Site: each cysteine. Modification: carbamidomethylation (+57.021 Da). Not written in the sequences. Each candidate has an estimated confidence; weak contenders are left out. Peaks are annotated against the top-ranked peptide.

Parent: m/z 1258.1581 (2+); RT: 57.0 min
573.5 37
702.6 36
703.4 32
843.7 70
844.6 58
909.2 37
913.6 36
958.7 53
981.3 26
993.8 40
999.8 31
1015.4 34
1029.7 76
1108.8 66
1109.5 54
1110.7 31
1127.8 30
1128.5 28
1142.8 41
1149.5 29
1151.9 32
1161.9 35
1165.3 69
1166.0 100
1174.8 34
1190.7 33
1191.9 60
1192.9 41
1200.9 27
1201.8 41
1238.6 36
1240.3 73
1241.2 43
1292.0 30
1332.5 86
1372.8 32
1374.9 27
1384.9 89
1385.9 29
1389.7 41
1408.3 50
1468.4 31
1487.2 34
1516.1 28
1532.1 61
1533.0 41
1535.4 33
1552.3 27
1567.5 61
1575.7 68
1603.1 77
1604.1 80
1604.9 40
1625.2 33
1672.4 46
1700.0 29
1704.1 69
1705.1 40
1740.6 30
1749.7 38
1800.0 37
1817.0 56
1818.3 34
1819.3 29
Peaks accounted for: 573.5 [y5]; 843.7 [y8]; 958.7 [y9]; 1029.7 [y10]; 1142.8 [y11]; 1384.9 [y13]; 1532.1 [y14]; 1603.1 [y15]; 1704.1 [y16]; 1817.0 [y17]; 909.2 [y17 2+]; 1108.8 [y21 2+]; 1165.3 [y22 2+]; 913.6 [b9]; 1128.5 [b22 2+]; 1385.9 [y13 13C]; 1533.0 [y14 13C]; 1604.1 [y15 13C]; 1705.1 [y16 13C]
Proposed sequence: ADLAVNDLTAFNQLADAAKAQLNK (99%)
Elemental formula: C109H179N31O37
Theoretical neutral mass: 2514.3078 Da
Precursor error: -2.5 ppm
Bonds covered: 13 of 23
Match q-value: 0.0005
Protein match: Large ribosomal subunit protein bL20 (rplT, P55873)
Residues: 96-119
Taxon: Bacillus subtilis
Peptide ends: one end was not made by the enzyme
Order not fixed by the main ion series: A1-D2, A4-D7, N12-Q13, A17-K19, A20-L22, N23-K24

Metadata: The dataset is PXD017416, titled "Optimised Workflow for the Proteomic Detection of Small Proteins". Organism(s): Bacillus subtilis subsp. subtilis str. 168. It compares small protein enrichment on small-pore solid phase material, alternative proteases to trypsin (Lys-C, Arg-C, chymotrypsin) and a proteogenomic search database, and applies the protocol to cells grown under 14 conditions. Recorded for this sample: strain: 168 trp+; material: cells (intracellular proteins); extract: Arg-C digest; method: LTQ Orbitrap Elite, CID. Proteins were subjected to digestion with trypsin. Fragmentation technique: CID. Fragment tolerance: 0.5 m/z.